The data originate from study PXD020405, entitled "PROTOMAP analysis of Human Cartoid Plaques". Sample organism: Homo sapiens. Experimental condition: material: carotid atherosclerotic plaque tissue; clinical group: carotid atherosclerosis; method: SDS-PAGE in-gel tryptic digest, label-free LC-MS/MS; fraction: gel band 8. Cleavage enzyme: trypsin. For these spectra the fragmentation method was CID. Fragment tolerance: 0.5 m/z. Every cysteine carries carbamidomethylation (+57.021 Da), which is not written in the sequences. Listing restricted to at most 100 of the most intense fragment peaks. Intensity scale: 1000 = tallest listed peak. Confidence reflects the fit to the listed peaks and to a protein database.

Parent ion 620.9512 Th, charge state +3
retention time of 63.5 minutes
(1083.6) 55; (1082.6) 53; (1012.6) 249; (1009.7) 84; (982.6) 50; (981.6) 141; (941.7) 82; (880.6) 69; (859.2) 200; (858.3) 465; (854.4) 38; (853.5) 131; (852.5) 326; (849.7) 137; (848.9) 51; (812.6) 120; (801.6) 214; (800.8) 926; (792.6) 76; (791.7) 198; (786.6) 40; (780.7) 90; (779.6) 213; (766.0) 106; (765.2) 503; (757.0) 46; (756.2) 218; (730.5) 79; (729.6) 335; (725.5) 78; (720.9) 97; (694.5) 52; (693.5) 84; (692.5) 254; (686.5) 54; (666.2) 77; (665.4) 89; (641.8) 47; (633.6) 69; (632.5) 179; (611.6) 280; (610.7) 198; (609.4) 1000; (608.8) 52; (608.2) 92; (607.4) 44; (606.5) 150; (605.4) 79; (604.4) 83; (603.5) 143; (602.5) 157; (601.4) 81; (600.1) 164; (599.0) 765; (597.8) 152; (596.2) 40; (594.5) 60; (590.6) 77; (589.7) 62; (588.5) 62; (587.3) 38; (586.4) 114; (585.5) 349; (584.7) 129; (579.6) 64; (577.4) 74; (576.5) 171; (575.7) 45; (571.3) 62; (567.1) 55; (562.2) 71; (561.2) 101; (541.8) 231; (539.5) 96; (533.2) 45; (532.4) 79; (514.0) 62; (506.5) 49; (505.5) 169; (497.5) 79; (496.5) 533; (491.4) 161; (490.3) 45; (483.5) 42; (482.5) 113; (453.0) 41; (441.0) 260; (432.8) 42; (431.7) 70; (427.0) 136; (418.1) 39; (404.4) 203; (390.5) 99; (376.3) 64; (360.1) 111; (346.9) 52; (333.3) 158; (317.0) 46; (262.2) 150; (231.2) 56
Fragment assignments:
  262.2 y2 +DK
  333.3 y3 +A
  404.4 y4 +A
  532.4 y5 +Q
  692.5 y6 +C
  852.5 y7 +C
  427.0 y7^2+
  981.6 y8 +E
  491.4 y8^2+
  1082.6 y9 +T
  541.8 y9^2+
  686.5 y12^2+ +AAF
  632.5 b5
  779.6 b6 +F
  390.5 b6^2+
  880.6 b7 +T
  441.0 b7^2+
  1009.7 b8 +E
  505.5 b8^2+
  585.5 b9^2+ +C
  665.4 b10^2+ +C
  729.6 b11^2+ +Q
  765.2 b12^2+ +A
  800.8 b13^2+ +A
  858.3 b14^2+ +D
  482.5 y8-H2O^2+
  606.5 y10-H2O^2+
  496.5 b8-H2O^2+
  576.5 b9-H2O^2+
  791.7 b13-H2O^2+
  633.6 b5 13C
  693.5 y6 13C
  780.7 b6 13C
  853.5 y7 13C
  982.6 y8 13C
Interpretation: RYK[Acetyl]AAFTECCQAADK (80%); else none of these (20%)
Measured neutral mass: 1859.832 Da